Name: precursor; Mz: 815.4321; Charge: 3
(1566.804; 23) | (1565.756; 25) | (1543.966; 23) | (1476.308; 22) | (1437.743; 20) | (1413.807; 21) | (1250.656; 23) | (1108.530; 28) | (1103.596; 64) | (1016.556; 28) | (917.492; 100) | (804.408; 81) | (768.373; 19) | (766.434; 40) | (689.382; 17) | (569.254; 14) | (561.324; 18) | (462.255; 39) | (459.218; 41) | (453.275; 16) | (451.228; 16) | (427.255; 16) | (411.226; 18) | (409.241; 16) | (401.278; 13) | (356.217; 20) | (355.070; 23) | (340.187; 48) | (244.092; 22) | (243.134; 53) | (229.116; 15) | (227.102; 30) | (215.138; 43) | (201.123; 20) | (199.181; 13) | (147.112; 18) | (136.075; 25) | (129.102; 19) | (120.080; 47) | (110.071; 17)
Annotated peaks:
917.492  y8
804.408  y7
1103.596  y10
243.134  b2
340.187  PEI internal
120.080  imm. F
215.138  a2
766.434  b7
462.255  y4
227.102  PE internal
1016.556  y9
1565.756  y14
1250.656  y11
244.092  DQ internal
201.123  SI internal
356.217  b3
129.102  y1-H2O
411.226  IAPE internal
147.112  y1
561.324  y5
689.382  y6
427.255  b4
409.241  b4-H2O
229.116  LD internal
Peptide: EIIAPEIIEGEFSVLDQVSIDK
Assignment confidence: 99%
Elemental formula: C110H178N24O38
Theoretical neutral mass: 2443.2734 Da
Mass error: +0.4 ppm
Backbone bonds with an ion: 14 of 21
Precursor neutral mass: 2443.274 Da
Specificity: one end was not made by the enzyme

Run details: The sample was obtained from Staphylococcus aureus. Cleaved with trypsin. The spectra were recorded on Orbitrap Fusion Lumos.